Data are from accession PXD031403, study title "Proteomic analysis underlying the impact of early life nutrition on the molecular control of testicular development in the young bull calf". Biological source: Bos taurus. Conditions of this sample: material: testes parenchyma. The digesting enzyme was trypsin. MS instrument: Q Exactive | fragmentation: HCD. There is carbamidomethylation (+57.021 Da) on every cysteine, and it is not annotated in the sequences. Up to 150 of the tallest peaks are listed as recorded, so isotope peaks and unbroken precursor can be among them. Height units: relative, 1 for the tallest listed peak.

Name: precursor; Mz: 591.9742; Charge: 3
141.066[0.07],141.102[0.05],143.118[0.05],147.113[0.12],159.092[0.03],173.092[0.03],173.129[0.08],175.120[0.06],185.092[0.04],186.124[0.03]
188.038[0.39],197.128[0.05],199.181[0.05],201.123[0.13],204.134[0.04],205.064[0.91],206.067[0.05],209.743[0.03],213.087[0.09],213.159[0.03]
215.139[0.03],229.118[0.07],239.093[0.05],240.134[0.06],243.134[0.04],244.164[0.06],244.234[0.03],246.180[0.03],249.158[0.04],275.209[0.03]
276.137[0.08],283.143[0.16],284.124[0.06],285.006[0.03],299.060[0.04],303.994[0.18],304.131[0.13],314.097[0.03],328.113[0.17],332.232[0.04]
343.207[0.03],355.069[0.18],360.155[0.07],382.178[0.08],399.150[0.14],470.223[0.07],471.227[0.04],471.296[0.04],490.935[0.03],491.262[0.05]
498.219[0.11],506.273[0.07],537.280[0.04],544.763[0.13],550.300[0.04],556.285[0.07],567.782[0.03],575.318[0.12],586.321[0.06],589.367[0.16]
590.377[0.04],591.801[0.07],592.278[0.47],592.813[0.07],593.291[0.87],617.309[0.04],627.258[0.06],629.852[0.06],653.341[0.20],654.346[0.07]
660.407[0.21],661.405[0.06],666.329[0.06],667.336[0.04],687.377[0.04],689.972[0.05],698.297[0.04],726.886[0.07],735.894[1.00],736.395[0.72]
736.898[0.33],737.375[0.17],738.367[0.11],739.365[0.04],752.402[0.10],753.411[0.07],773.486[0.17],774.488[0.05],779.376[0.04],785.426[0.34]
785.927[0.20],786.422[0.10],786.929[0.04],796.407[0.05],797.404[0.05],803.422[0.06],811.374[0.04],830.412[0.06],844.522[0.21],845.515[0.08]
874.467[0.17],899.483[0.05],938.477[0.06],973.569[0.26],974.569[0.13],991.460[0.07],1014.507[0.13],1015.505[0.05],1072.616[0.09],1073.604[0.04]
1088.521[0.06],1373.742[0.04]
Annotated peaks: 141.066 = b2-CH4SO+, 147.113 = y1+, 173.129 = SL-CO internal, 185.092 = PD-CO internal, 186.124 = GK internal, 197.128 = VP internal, 201.123 = SL internal, 205.064 = b2+, 206.067 = b2+ 13C, 213.087 = PD internal, 229.118 = VE internal, 240.134 = b3-CH4SO+, 275.209 = y2+, 276.137 = a3+, 304.131 = b3+, 328.113 = PDD internal, 332.232 = y3+, 399.150 = PDDA internal, 490.935 = y15+++, 498.219 = PDDAV internal, 589.367 = y6+, 627.258 = PDDAVE internal, 629.852 = y13++, 660.407 = y7+, 661.405 = y7+ 13C, 687.377 = y14++, 726.886 = y15-H2O++, 735.894 = y15++, 736.395 = y15++ 13C, 736.898 = y15++ 13C2, 773.486 = y8+, 774.488 = y8+ 13C, 785.426 = y16++, 785.927 = y16++ 13C, 786.422 = y16++ 13C2, 786.929 = y16++ 13C3, 844.522 = y9+, 973.569 = y10+, 974.569 = y10+ 13C, 1072.616 = y11+, 1373.742 = y14+
Ranking: {"GM(ox)VPDDAVEALAGSLGKK": "99%"}
Modifications: oxidation on M2 | Mass error: +1.6 ppm | Share of listed intensity explained: 52% | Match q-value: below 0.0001 | Measured neutral mass: 1772.901 Da | Order not fixed by the main ion series: G1-M2, D6-A7, G13-L15
Another precursor seems to contribute: APDFVFYAPR, charge 2, m/z 591.80; its peaks: 175.120 = y1+, 284.124 = b3+, 343.207 = y3+, 506.273 = y4+, 653.341 = y5+, 899.483 = y7+, 1014.507 = y8+